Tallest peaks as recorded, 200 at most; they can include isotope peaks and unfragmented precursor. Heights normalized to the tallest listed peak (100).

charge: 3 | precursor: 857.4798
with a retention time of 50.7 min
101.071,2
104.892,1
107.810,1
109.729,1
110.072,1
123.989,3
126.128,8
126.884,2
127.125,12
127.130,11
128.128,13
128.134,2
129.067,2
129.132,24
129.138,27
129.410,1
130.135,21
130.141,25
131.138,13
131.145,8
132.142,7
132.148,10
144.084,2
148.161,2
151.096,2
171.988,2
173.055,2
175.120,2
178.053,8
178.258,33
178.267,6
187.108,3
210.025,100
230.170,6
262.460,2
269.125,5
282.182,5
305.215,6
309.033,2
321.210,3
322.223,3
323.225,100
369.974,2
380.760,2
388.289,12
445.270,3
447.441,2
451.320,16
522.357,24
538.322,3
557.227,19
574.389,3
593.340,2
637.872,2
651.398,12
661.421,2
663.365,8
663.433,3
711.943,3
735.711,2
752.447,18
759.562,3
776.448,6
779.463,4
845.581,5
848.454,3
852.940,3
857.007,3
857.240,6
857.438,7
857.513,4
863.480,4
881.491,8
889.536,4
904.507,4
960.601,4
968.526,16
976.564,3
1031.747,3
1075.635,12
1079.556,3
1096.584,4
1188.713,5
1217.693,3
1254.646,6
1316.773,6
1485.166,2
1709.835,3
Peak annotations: y1 = 451.320 | y2 = 522.357 | y3 = 651.398 | y4 = 752.447 | y5 = 881.491 | y6 = 968.526 | y7 = 1096.584 | y9 = 1254.646 | b2 = 187.108 | b5 = 845.581 | b6 = 960.601 | b7 = 1075.635 | b7++ = 538.322 | b8 = 1188.713 | b9 = 1316.773 | y5-H2O = 863.480 | y7-NH3 = 1079.556 | b3-H2O = 282.182 | int. LK[+304.2071]D = 661.421 | int. K[+304.2071]DD = 663.365 | int. LK[+304.2071]DD = 776.448 | Imm-Q = 101.071 | tag ion = 305.215 | reporter = 126.128 | reporter = 127.125 | reporter = 127.130 | reporter = 128.128 | reporter = 128.134 | reporter = 129.132 | reporter = 129.138 | reporter = 130.135 | reporter = 130.141 | reporter = 131.138 | reporter = 131.145 | reporter = 132.142 | reporter = 132.148
Sequences that fit: {"VSLLK[+304.2071]DDLQGTQSETEAK[+304.2071]": "99%"}
Modified residues: a TMTpro tag on K5 and a TMTpro tag on K18; Formula: C98[13C]14H190N24[15N]4O39; Monoisotopic mass: 2569.4096 Da; Bonds covered: 13 of 17; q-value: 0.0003; Species: Mus musculus; Precursor neutral mass: 2569.418 Da

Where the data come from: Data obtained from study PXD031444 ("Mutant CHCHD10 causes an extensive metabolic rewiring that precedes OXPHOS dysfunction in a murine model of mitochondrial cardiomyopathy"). In terms of species, the sample is from Mus musculus. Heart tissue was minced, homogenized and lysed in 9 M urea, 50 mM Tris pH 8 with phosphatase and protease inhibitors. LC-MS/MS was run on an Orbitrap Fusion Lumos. Conditions of this sample: material: heart. Digestion of the proteins employed trypsin. Recorded with HCD fragmentation (instrument: Orbitrap Fusion Lumos).